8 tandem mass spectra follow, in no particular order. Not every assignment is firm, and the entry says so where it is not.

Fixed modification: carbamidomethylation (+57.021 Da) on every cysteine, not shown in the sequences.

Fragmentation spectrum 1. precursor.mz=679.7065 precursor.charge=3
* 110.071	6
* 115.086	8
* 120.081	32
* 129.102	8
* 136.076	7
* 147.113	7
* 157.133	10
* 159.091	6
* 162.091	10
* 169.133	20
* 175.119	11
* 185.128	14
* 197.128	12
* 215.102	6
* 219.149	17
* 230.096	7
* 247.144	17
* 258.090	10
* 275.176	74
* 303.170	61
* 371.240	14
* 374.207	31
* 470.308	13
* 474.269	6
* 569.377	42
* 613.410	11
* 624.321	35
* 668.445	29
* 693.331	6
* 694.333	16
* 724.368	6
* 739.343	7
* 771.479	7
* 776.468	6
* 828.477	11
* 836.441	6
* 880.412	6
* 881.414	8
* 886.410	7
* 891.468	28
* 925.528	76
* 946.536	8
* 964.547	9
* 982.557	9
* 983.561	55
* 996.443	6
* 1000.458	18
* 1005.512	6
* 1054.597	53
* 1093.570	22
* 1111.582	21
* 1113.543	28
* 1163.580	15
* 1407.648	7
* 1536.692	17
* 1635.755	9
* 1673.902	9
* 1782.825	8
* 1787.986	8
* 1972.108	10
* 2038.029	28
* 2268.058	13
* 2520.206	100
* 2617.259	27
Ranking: {"LAIIDHITSM[+15.9949]PCVVVPVR selected as M+1": "99%"}
Bond coverage: 10 of 17
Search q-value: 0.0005
Annotated peaks: [(110.071, "imm. H"), (157.133, "a2"), (175.119, "y1"), (185.128, "b2"), (371.240, "y3"), (470.308, "y4"), (569.377, "y5"), (668.445, "y6"), (776.468, "b7"), (828.477, "y7"), (925.528, "y8"), (946.536, "b9-H2O"), (964.547, "b9"), (1093.570, "b10-H2O"), (1111.582, "b10"), (1787.986, "y16-CH4SO")]

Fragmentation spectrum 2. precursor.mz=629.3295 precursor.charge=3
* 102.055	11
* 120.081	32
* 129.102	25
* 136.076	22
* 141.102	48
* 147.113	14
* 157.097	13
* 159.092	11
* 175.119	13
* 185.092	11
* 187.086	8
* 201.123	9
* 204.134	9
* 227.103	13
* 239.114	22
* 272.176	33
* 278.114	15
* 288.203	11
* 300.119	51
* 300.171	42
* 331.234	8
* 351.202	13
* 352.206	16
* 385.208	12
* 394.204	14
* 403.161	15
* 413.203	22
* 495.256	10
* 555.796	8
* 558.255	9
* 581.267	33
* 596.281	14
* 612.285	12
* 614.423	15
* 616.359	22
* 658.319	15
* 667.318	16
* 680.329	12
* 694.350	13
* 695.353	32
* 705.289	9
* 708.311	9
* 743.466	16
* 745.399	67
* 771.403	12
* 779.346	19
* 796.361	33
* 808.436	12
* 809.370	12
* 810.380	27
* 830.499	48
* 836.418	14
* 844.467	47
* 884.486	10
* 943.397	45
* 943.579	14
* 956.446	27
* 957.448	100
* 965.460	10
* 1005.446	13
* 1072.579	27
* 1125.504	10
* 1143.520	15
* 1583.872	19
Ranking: {"APPGAW[+15.9949]VLIEGVDASIM[+15.9949]K": "25%", "AP[+15.9949]PGAWVLIEGVDASIM[+15.9949]K": "5%"}
Localization is not certain.
Annotated peaks (top candidate): [(102.055, "imm. E"), (129.102, "y1-H2O"), (141.102, "a2"), (147.113, "y1"), (159.092, "imm. W"), (394.204, "b5"), (596.281, "b6"), (680.329, "y6"), (695.353, "b7"), (808.436, "b8"), (836.418, "y8"), (965.460, "y9")]

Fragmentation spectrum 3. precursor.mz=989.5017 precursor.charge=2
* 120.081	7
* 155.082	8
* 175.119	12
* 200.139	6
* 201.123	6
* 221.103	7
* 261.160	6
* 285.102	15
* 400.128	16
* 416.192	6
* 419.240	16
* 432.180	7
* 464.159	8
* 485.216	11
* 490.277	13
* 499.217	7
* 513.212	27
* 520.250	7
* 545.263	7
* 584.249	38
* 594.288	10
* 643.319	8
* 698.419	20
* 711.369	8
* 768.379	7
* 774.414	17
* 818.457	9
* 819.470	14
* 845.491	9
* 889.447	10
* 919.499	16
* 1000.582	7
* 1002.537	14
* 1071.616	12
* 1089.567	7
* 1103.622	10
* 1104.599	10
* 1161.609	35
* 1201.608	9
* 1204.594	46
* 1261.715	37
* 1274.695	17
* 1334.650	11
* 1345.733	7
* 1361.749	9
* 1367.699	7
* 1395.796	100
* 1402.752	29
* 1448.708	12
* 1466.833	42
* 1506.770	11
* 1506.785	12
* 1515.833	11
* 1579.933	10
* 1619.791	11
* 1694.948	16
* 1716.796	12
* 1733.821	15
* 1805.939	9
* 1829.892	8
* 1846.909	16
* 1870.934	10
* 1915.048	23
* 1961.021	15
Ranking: {"GPVENLAAHLSDPFGNNLL": "99%"}
Bond coverage: 9 of 18
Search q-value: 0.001
Annotated peaks: [(120.081, "imm. F"), (155.082, "b2"), (416.192, "internal-PFGN"), (594.288, "b12-NH3^2"), (643.319, "internal-PFGNNL"), (774.414, "y7"), (889.447, "b9"), (1002.537, "b10"), (1089.567, "b11"), (1204.594, "b12"), (1448.708, "b14"), (1619.791, "b16"), (1716.796, "b17-NH3"), (1733.821, "b17"), (1829.892, "b18-NH3"), (1846.909, "b18")]

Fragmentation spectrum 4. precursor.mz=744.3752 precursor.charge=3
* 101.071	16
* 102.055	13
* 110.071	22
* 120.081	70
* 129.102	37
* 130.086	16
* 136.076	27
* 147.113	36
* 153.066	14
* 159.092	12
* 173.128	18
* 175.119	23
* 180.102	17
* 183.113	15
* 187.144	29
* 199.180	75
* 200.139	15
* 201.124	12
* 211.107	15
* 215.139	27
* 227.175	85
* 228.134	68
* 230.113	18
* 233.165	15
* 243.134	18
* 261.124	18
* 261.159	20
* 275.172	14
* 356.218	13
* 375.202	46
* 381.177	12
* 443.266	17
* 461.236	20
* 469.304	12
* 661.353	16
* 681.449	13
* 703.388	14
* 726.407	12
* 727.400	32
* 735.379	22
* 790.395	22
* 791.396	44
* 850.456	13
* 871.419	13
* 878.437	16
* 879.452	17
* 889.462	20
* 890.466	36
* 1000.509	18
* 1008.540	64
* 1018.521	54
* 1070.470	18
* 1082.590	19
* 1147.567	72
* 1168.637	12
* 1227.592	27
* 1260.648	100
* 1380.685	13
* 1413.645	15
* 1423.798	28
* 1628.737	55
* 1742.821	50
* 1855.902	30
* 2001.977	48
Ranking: {"LNFLLSQTELYSHFM[+15.9949]QNK selected as M+2": "90%"}
Bond coverage: 8 of 17
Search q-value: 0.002
Annotated peaks: [(101.071, "imm. Q"), (102.055, "imm. E"), (110.071, "imm. H"), (120.081, "imm. F"), (129.102, "y1-H2O"), (130.086, "y1-NH3"), (136.076, "imm. Y"), (147.113, "y1"), (200.139, "a2"), (211.107, "b2-NH3"), (228.134, "b2"), (261.159, "y2"), (375.202, "b3"), (871.419, "y14^2"), (1070.470, "y8"), (1413.645, "y11"), (1628.737, "y13"), (2001.977, "y16")]

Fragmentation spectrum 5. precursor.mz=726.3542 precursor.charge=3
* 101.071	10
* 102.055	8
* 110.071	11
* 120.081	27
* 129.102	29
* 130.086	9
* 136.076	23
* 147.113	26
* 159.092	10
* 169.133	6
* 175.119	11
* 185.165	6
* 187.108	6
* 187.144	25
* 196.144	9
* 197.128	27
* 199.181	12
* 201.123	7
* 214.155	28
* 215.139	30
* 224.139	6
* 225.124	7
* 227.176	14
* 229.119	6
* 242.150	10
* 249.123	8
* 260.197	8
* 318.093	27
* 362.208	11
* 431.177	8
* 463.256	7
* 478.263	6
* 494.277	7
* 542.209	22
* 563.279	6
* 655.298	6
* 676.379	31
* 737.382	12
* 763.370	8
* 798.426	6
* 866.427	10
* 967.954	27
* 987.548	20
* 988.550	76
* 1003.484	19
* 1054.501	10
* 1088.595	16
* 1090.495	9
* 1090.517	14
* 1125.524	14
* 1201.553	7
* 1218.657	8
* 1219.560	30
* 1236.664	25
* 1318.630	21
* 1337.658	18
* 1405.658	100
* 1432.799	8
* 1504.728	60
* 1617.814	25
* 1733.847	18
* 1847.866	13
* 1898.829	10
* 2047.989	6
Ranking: {"QLSDDLVSVESHEFSENLK selected as M+1": "99%"}
Bond coverage: 14 of 18
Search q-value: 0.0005
Annotated peaks: [(101.071, "a1"), (102.055, "imm. E"), (110.071, "imm. H"), (120.081, "imm. F"), (129.102, "y1-H2O"), (130.086, "y1-NH3"), (147.113, "y1"), (187.108, "internal-VS"), (201.123, "internal-LS"), (214.155, "a2"), (224.139, "b2-H2O"), (225.124, "b2-NH3"), (229.119, "internal-DL"), (242.150, "b2"), (260.197, "y2"), (318.093, "internal-SDD"), (431.177, "internal-LSDD"), (542.209, "b5-NH3"), (655.298, "b6-NH3"), (737.382, "y6"), (866.427, "y7"), (967.954, "y17^2"), (1003.484, "y8"), (1090.517, "y9"), (1201.553, "y10-H2O"), (1219.560, "y10"), (1318.630, "y11"), (1405.658, "y12"), (1504.728, "y13"), (1617.814, "y14"), (1847.866, "y16"), (1898.829, "b17-H2O"), (2047.989, "y18")]

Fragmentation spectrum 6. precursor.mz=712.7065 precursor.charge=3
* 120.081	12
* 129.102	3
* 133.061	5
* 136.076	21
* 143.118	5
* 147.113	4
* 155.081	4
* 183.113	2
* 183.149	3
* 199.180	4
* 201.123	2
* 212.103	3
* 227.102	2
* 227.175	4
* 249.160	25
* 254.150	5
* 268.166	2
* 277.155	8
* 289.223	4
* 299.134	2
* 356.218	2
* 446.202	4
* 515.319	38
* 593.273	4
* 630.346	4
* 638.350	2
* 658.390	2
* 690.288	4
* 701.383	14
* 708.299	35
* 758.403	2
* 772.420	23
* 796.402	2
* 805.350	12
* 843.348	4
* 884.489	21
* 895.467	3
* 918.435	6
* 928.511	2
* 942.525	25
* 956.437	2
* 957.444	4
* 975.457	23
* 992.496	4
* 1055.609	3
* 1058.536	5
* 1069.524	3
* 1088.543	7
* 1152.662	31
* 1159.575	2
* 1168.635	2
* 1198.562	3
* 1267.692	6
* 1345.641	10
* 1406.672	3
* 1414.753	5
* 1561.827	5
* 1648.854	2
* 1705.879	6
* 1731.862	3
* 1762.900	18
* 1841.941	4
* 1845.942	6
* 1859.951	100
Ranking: {"LYPGGSFFDPLGLAADPEK[+14.0157]K": "85%"}
Bond coverage: 16 of 19
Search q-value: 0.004
Annotated peaks: [(120.081, "imm. F"), (129.102, "y1-H2O"), (136.076, "imm. Y"), (147.113, "y1"), (155.081, "internal-PG"), (201.123, "y3-NH3^2"), (212.103, "internal-PGG"), (227.102, "internal-PE"), (249.160, "a2"), (268.166, "internal-PLG"), (277.155, "b2"), (289.223, "y2"), (299.134, "internal-PGGS"), (446.202, "internal-PGGSF"), (515.319, "y4"), (593.273, "internal-PGGSFF"), (630.346, "y5"), (701.383, "y6"), (772.420, "y7"), (942.525, "y9"), (1055.609, "y10"), (1152.662, "y11"), (1267.692, "y12"), (1414.753, "y13"), (1561.827, "y14"), (1648.854, "y15"), (1705.879, "y16"), (1762.900, "y17"), (1841.941, "y18-H2O"), (1859.951, "y18")]

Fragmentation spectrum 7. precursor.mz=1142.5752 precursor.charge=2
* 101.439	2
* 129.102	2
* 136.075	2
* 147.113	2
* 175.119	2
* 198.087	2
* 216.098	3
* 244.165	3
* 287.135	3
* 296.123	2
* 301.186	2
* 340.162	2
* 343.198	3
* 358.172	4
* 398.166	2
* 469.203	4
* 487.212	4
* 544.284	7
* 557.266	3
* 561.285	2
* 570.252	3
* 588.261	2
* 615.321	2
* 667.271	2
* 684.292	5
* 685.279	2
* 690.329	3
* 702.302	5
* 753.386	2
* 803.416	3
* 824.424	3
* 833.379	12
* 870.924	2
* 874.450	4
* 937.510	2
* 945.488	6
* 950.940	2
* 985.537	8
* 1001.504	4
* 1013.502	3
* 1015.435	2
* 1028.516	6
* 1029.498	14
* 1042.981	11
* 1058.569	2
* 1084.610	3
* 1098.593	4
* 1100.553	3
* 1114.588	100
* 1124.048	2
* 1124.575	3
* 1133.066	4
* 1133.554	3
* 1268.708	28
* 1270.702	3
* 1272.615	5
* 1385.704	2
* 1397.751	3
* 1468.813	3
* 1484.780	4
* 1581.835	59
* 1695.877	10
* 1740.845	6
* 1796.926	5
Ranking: {"GSAAAETNPSEPLLAALEESTPK selected as M+1": "99%"}
Bond coverage: 17 of 22
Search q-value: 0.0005
Annotated peaks: [(129.102, "y1-H2O"), (147.113, "y1"), (198.087, "b3-H2O"), (216.098, "b3"), (244.165, "y2"), (287.135, "b4"), (340.162, "b5-H2O"), (358.172, "b5"), (469.203, "b6-H2O"), (487.212, "b6"), (561.285, "y5"), (570.252, "b7-H2O"), (588.261, "b7"), (684.292, "b8-H2O"), (685.279, "b8-NH3"), (690.329, "y6"), (702.302, "b8"), (803.416, "y7"), (874.450, "y8"), (945.488, "y9"), (1015.435, "b11"), (1058.569, "y10"), (1133.066, "p-H2O^2"), (1133.554, "p-NH3^2"), (1268.708, "y12"), (1397.751, "y13"), (1484.780, "y14"), (1581.835, "y15"), (1695.877, "y16"), (1796.926, "y17")]

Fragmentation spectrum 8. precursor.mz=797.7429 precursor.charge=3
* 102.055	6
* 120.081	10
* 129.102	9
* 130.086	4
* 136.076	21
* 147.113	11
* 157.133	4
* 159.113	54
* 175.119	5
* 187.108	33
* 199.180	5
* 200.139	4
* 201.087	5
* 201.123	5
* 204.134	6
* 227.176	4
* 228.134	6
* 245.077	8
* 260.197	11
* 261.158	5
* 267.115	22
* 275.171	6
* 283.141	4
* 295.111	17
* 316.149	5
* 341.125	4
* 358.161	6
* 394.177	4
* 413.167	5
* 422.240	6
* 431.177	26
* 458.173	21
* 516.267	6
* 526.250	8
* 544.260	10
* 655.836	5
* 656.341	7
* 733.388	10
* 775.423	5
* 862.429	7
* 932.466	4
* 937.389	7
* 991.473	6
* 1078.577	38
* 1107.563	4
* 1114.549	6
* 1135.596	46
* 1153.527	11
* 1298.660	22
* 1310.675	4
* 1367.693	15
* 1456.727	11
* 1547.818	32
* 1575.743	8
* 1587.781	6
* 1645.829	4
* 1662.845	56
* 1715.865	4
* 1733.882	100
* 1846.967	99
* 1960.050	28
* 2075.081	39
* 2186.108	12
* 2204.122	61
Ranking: {"SVEDILAN[+0.9840]GNRLDFAGTQVEIK selected as M+1": "90%"}
Bond coverage: 10 of 21
Annotated peaks: [(102.055, "imm. E"), (120.081, "imm. F"), (129.102, "y1-H2O"), (130.086, "y1-NH3"), (147.113, "y1"), (159.113, "a2"), (187.108, "b2"), (199.180, "internal-IL-CO"), (200.139, "internal-QV-CO"), (227.176, "internal-IL"), (228.134, "internal-QV"), (245.077, "internal-ED"), (260.197, "y2"), (316.149, "b3"), (358.161, "internal-EDI"), (413.167, "b4-H2O"), (431.177, "b4"), (516.267, "a5"), (526.250, "b5-H2O"), (544.260, "b5"), (1107.563, "y10"), (1547.818, "y14"), (1645.829, "y15-NH3"), (1662.845, "y15"), (1715.865, "y16-H2O"), (1733.882, "y16"), (1846.967, "y17"), (1960.050, "y18"), (2075.081, "y19"), (2186.108, "y20-H2O"), (2204.122, "y20")]

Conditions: Sampled organism(s): Nicotiana benthamiana. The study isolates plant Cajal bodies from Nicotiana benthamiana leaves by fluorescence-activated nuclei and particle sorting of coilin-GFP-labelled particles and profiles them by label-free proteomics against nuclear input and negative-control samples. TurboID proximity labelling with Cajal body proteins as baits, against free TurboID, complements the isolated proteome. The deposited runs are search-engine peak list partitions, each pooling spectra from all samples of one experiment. Protein cleavage by trypsin. The peak lists were processed by MaxQuant, which moves fragments of known charge to their 1+ m/z.